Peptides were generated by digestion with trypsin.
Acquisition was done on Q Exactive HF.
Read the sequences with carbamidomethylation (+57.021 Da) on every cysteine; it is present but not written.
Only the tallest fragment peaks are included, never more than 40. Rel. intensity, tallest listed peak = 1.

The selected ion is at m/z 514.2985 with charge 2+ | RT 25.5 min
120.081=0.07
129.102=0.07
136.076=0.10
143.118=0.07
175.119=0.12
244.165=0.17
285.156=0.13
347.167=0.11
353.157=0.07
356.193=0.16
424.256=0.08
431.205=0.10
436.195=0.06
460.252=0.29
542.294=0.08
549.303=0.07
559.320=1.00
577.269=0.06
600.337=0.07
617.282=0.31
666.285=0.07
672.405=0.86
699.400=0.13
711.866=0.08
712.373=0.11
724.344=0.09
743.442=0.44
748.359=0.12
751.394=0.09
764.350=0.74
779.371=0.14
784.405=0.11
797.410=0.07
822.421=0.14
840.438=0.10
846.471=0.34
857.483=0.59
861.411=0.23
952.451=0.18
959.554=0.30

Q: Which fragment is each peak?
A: 175.119 y(1) +R, 347.167 y(3) +GD, 460.252 y(4) +I, 559.320 y(5) +V, 672.405 y(6) +I, 743.442 y(7) +A, 857.483 y(8) +N, 285.156 b(3) +GLN, 356.193 b(4) +A, 542.294 y(5)-NH3, 143.118 a(2)

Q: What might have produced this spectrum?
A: {"GLNAIVIGDR": "99%"}

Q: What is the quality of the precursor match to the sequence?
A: The theoretical m/z is 514.2984, which gives an error of +0.2 ppm.